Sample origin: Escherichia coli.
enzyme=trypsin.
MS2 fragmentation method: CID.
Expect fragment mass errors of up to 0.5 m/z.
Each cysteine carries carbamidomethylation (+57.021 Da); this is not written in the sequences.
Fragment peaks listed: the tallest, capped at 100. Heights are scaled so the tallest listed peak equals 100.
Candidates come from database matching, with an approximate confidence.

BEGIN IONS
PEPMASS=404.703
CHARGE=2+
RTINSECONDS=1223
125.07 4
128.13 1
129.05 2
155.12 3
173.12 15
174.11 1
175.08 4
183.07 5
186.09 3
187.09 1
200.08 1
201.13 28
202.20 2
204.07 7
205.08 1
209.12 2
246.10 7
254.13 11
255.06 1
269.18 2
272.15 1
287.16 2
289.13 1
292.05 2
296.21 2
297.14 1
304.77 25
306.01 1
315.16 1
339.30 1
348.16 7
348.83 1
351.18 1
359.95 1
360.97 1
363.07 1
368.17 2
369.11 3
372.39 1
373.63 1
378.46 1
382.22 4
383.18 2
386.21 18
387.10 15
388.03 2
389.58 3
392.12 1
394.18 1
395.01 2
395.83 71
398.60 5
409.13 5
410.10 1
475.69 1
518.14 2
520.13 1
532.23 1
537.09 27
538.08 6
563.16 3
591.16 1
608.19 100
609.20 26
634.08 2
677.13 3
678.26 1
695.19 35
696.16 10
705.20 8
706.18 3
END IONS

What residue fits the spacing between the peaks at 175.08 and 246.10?
Difference 71.02, in line with alanine (A) (residue mass 71.04).

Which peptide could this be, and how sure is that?
  LSAQM[Dioxidation]AR	probable, 90%

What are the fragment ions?
a2 (173.12) | y1 (175.08) | b2-H2O (183.07) | b2 (201.13) | y2 (246.10) | b3-H2O (254.13) | y5^2+ (304.77) | y6^2+ (348.16) | b4-H2O (382.22) | precursor-H2O^2+ (395.83) | y3 (409.13) | y3 13C (410.10) | y4 (537.09) | y4 13C (538.08) | b5 (563.16) | y5 (608.19) | y5 13C (609.20) | y6 (695.19) | y6 13C (696.16)

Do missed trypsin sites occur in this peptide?
No missed cleavages.